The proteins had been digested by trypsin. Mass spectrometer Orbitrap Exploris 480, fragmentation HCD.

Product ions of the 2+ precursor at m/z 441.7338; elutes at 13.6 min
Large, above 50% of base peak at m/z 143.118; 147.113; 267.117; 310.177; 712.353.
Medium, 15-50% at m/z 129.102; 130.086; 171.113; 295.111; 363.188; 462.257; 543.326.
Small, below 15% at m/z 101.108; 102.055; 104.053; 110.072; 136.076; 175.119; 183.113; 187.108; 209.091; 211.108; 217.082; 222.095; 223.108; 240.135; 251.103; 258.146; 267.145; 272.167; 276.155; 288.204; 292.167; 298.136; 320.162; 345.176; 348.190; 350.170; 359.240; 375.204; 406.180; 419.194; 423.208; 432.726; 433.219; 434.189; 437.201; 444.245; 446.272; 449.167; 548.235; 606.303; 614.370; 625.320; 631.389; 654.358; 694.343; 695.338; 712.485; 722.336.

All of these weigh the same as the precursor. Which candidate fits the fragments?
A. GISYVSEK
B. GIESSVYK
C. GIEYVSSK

Answer A: GISYVSEK. Counting the matched b and y ions gives 8 for A, 4 for B and 3 for C.

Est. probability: 99%
Fragment matches: y1 +K (147.113); y2 +E (276.155); y3 +S (363.188); y4 +V (462.257); y5 +Y (625.320); y6 +S (712.353); b2 +GI (171.113); b3 +S (258.146); y1-H2O (129.102); y1-NH3 (130.086); y3-H2O (345.176); y4-H2O (444.245); y6-H2O (694.343); b3-H2O (240.135); a2 (143.118); precursor-H2O 2+ (432.726); precursor-NH3 2+ (433.219); int(VS) (187.108); int(SE) (217.082); int(SY-CO) (223.108); int(SY) (251.103); int(SYV) (350.170); int(SYVS) (437.201); Imm-K (101.108); Imm-E (102.055); Imm-Y (136.076)